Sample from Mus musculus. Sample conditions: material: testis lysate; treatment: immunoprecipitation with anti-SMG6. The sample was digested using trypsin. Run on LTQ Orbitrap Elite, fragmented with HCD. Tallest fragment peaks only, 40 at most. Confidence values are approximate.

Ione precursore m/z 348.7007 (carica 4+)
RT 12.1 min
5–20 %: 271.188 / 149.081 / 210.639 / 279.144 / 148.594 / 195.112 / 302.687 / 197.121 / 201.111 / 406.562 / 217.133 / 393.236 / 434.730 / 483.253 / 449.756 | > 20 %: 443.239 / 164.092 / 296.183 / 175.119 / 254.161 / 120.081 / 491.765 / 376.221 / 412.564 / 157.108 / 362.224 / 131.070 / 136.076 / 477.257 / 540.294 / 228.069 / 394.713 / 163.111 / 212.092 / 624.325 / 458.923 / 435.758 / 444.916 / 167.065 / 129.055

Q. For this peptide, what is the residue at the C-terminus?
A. Arginine, symbol R.

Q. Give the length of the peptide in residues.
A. Its length is 10 residues.

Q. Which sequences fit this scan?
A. RRPPPFFYRR
Estimated probability: 99%

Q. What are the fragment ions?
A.
y1: 175.119
y5++: 394.713
y6++: 443.239
y7++: 491.765
y8++: 540.294
y9+++: 412.564
b2++: 157.108
b4++: 254.161
b5++: 302.687
b6++: 376.221
b7++: 449.756
b9+++: 406.562
y3-NH3: 477.257
y4-NH3: 624.325
y6-NH3++: 434.730
y7-NH3++: 483.253
b2-NH3: 296.183
b2-NH3++: 148.594
b3-NH3: 393.236
b3-NH3++: 197.121
internal PP: 195.112
F immonium: 120.081
Y immonium: 136.076

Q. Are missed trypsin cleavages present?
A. 2 found, after R1 and R9.

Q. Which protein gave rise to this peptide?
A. Y-box-binding protein 2 (Ybx2, Q9Z2C8), residues 225 to 234.

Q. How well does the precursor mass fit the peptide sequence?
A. The theoretical m/z is 348.7006, which gives an error of +0.2 ppm.